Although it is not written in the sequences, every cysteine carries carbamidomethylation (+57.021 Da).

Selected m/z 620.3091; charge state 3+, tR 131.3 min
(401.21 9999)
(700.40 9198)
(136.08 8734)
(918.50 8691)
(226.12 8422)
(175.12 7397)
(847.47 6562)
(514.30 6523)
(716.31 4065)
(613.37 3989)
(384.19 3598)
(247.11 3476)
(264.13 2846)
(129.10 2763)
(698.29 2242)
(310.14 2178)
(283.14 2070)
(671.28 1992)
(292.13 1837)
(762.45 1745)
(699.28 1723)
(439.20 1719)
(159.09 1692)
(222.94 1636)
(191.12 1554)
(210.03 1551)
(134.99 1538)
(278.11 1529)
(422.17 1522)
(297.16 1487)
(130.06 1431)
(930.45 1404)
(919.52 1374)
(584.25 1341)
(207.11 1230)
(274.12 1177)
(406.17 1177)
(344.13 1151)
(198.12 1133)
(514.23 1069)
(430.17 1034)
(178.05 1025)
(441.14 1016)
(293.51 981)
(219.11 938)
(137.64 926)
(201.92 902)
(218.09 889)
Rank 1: QYFYNPQAFSVIPER
Probability correct: 99%
Mods: none; Molecular formula: C88H123N21O24; Calculated mass: 1857.9050 Da; Share of listed intensity explained: 73%; Cleavages seen: 10 of 14
Annotation:
401.21  y(3)
700.40  y(6)
136.08  immonium Y
918.50  y(8)
226.12  PQ internal
175.12  y(1)
847.47  y(7)
514.30  y(4)
716.31  b(5)
613.37  y(5)
384.19  y(3)-NH3
264.13  a(2)
698.29  b(5)-H2O
292.13  b(2)
699.28  b(5)-NH3
439.20  b(3)
191.12  AF-CO internal
278.11  YN internal
422.17  b(3)-NH3
297.16  PQA internal
584.25  b(4)-H2O
274.12  b(2)-H2O
198.12  PQ-CO internal
219.11  AF internal

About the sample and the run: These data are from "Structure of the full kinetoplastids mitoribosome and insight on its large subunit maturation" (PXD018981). The study covers Leishmania tarentolae and Trypanosoma cruzi cruzi. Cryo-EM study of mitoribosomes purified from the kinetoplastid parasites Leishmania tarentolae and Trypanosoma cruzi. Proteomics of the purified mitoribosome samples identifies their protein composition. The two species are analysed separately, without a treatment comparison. Proteins were digested with trypsin. MS/MS acquired on Q Exactive.